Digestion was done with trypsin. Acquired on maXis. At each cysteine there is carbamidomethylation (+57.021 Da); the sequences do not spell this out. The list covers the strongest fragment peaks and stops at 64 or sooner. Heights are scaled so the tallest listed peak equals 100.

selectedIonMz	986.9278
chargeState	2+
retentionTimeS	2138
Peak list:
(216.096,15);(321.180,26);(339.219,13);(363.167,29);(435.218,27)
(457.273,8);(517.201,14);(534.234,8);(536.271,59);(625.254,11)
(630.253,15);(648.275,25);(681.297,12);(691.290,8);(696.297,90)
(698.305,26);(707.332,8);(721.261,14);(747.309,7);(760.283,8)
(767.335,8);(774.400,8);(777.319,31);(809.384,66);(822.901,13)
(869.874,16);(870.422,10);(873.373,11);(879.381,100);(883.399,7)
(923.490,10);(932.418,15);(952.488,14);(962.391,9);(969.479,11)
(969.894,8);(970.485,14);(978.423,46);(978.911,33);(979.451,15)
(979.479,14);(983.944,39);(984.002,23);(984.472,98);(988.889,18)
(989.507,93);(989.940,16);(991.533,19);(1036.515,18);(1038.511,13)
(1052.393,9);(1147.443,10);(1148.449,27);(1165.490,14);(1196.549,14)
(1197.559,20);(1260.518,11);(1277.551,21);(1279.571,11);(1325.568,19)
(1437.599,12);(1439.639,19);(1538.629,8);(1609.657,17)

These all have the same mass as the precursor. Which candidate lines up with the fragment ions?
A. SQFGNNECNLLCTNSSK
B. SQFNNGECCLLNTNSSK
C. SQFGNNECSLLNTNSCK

Candidate A.

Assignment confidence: 99%
Fragment assignments: 879.38 -> y15++, 696.30 -> y6+, 809.38 -> y7+, 536.27 -> y5+, 978.42 -> precursor-NH3++, 777.32 -> b7+, 363.17 -> b3+, 435.22 -> y4+, 321.18 -> y3+, 648.28 -> b6+, 1277.55 -> b11+, 1197.56 -> y10+ M+1, 1325.57 -> y11+, 1439.64 -> y12+, 1036.52 -> y9+, 630.25 -> b6-H2O+, 216.10 -> b2+, 1196.55 -> y10+, 517.20 -> b5-NH3+, 1437.60 -> b12+, 1260.52 -> b11-NH3+, 1147.44 -> b10-NH3+, 760.28 -> b7-NH3+, 1538.63 -> b13+, 534.23 -> b5+